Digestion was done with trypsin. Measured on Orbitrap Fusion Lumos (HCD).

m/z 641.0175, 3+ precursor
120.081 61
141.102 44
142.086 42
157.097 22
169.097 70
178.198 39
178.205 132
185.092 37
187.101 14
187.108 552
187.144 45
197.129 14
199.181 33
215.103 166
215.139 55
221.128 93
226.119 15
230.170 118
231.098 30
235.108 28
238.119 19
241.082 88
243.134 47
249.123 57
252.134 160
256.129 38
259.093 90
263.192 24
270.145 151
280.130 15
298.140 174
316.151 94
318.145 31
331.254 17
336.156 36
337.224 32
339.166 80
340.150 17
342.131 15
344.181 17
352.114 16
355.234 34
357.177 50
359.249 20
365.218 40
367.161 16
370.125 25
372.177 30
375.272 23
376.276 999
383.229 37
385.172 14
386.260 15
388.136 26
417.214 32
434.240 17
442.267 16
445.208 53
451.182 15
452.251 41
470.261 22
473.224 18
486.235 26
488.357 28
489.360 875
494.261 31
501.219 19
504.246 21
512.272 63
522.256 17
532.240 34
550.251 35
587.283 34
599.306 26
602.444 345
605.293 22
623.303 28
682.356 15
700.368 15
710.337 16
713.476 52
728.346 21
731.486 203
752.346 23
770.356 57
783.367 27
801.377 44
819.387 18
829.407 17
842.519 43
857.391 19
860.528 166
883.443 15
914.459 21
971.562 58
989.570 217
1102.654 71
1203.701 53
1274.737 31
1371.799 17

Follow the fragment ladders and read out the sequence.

The precursor has m/z 641.0175 and charge 3+, which gives a neutral mass of 1920.031 Da.

The y-ion series, read from the C-terminus, with a start of 19.018 (water plus a proton):
y1 376.276: +357.258 = K(+229.16)
y2 489.360: +113.084 = L/I
y3 602.444: +113.084 = L/I
y4 731.486: +129.042 = E
y5 860.528: +129.042 = E
y6 989.570: +129.042 = E
y7 1102.654: +113.084 = L/I
y8 1203.701: +101.047 = T
y9 1274.737: +71.036 = A
y10 1371.799: +97.062 = P
Step from the final y ion to the whole peptide (MH+): 549.24 = unidentified residues

b ladder, starting at 1.007 for a proton, read from the N-terminus:
b2 215.103: +214.096 = possibly D + V (order not shown)
b3 316.151: +101.048 = T
b5 550.251: +234.100 = possibly A + Y, or F + S, or H + P (order not shown)
b 819.387: +269.136 = unidentified residues

Reading, N- to C-terminus: [214.096]T[234.100]PATLEEELLK[TMT6plex] (unresolved stretches are given as masses). Mass does not tell L from I, so L stands for either.

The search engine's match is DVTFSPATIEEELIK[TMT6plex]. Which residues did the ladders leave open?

Gap 214.096 -> DV (214.095)
Gap 234.100 -> FS (234.100)
Peptide mass: 1920.029 Da (calculated).

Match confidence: confident
Peak identities: imm. F at 120.081, int. PA-CO at 141.102, int. SP-CO at 157.097, int. PA at 169.097, int. SP at 185.092, a2 at 187.108, int. TI-CO at 187.144, int. TI-H2O at 197.129, b2 at 215.103, int. TI at 215.139, int. TF-CO at 221.128, tag ion at 230.170, int. EE-CO at 231.098, int. FS at 235.108, int. SPA-H2O at 238.119, int. EE-H2O at 241.082, int. IE at 243.134, int. TF at 249.123, int. PAT-H2O at 252.134, int. SPA at 256.129, int. EE at 259.093, int. PAT at 270.145, b3-H2O at 298.140, b3 at 316.151, int. TFS-H2O at 318.145, int. TFS at 336.156, int. TIE at 344.181, int. SPAT at 357.177, y1-NH3 at 359.249, int. EEE-H2O at 370.125, int. IEE at 372.177, y1 at 376.276, int. PATI at 383.229, int. EEE at 388.136, b4-H2O at 445.208, int. TIEE at 473.224, y2 at 489.360, int. IEEE at 501.219, int. PATIE at 512.272, a5 at 522.256, b5-H2O at 532.240, b5 at 550.251, y3 at 602.444, y4-H2O at 713.476, y4 at 731.486, b8-H2O at 801.377, b8 at 819.387, y5-H2O at 842.519, y5 at 860.528, b9-H2O at 914.459, y6-H2O at 971.562, y6 at 989.570, y7 at 1102.654, y8 at 1203.701, y9 at 1274.737, y10 at 1371.799